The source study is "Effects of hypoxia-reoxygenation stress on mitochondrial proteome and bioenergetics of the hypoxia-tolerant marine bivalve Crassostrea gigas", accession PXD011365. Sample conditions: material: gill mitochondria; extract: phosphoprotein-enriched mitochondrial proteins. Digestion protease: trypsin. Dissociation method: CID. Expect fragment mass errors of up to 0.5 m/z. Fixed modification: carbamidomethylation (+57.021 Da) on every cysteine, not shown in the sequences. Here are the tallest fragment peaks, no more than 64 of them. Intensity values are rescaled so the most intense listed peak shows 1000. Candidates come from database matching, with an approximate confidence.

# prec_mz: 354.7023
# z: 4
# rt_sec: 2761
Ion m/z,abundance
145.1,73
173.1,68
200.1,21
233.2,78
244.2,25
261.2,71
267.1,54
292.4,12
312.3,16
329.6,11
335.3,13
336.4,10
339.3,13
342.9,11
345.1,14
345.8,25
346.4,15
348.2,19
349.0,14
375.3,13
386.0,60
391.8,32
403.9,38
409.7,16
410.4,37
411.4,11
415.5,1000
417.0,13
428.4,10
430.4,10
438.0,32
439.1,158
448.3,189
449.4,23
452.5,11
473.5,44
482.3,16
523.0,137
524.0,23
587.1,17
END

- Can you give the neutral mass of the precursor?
  In daltons, 1414.780, from (m/z − 1.00728) × 4.

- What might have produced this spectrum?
  TAAQVAHAALGLHR (confidence 99%)

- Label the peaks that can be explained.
  a2 145.1, b2 173.1, b3 244.2, y12+++ 415.5, y8++ 438.0, y13+++ 439.1, y9++ 473.5, y10++ 523.0

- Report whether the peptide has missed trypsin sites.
  None.

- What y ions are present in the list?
  y8, y9, y10, y12 and y13.